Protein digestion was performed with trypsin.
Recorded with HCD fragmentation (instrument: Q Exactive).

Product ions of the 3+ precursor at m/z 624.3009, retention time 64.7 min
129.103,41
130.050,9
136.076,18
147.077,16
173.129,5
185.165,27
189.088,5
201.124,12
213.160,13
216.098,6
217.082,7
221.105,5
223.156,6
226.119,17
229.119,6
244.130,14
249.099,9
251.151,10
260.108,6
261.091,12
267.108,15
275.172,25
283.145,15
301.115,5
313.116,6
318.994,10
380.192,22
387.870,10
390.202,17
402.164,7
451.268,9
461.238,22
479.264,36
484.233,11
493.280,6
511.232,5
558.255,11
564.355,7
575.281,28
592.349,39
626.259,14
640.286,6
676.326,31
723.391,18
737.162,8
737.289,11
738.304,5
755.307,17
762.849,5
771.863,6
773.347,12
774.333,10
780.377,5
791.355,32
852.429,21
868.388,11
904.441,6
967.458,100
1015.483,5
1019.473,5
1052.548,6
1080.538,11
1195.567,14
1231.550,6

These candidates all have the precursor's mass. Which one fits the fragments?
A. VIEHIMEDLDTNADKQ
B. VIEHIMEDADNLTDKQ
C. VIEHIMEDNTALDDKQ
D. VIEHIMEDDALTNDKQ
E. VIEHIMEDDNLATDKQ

A fits best.

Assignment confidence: very strong
Peak assignments: y1+ at 147.077, y2+ at 275.172, y3+ at 390.202, y4+ at 461.238, y5+ at 575.281, y6+ at 676.326, y7+ at 791.355, y8+ at 904.441, y9+ at 1019.473, y11++ at 640.286, b2+ at 213.160, b4+ at 479.264, b5+ at 592.349, b6+ at 723.391, b7+ at 852.429, b8+ at 967.458, b8++ at 484.233, b9+ at 1080.538, b10+ at 1195.567, y1-NH3+ at 130.050, y5-NH3+ at 558.255, y7-H2O+ at 773.347, y7-NH3+ at 774.333, a2+ at 185.165, a4+ at 451.268, a5+ at 564.355, a9+ at 1052.548, int DT-CO at 189.088, int DL-CO at 201.124, int TN at 216.098, int DT at 217.082, int HI-CO at 223.156, int DL at 229.119, int DK at 244.130, int EH-H2O at 249.099, int HI at 251.151, int ME at 261.091, int EH at 267.108, int NAD at 301.115, int IEH at 380.192, int DTNA at 402.164, int IEHI at 493.280, int EHIM at 511.232